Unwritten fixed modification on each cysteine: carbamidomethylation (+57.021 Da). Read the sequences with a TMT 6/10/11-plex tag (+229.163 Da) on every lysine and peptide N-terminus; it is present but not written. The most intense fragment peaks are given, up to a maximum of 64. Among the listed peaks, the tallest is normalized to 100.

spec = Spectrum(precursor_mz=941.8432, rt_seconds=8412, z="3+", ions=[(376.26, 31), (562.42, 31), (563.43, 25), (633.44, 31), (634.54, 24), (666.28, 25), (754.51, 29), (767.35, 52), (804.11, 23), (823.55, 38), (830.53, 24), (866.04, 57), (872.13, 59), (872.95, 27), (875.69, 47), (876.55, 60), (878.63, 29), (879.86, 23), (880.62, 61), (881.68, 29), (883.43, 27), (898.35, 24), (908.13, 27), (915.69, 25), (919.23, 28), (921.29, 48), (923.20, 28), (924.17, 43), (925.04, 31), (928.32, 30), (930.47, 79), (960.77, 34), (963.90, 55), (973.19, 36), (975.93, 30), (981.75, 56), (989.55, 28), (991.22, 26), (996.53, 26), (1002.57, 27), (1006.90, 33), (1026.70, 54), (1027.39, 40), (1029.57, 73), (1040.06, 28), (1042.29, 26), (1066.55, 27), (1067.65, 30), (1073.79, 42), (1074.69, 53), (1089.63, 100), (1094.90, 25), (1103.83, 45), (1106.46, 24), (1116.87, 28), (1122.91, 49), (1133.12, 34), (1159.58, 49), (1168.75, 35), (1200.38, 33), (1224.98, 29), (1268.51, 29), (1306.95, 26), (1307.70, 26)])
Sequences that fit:
1. VYAFLHIPVQSASDSVLMEMK (99%)
Chemical formula: C123[13C]8H209N27[15N]2O35S2 | Calculated mass: 2822.5116 Da | Precursor error: -1.4 ppm | Matched intensity: 23% | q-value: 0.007 | Protein match: Threonylcarbamoyladenosine tRNA methylthiotransferase (CDKAL1, Q5VV42) | Residues: 314-334 | Organism: Homo sapiens | Precursor neutral mass: 2822.508 Da | Residues the ladder does not order: V1-L5, P8-A12, S13-D14
Annotated peaks: 1029.57 (b17^2), 880.62 (y5), 767.35 (y4), 1159.58 (b19^2), 1073.79 (b7), 823.55 (b5), 960.77 (b6), 376.26 (y1), 1268.51 (y9), 881.68 (y5 iso1), 1224.98 (b20^2), 923.20 (b15^2), 1066.55 (y7), 1094.90 (b18^2)

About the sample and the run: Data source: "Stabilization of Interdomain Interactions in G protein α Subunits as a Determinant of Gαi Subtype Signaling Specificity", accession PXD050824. This sample is of Homo sapiens origin. The digest was prepared with trypsin. MS2 spectra: CID, acquired on Orbitrap Fusion. Fragments were measured at unit resolution, so match them within 0.5 m/z.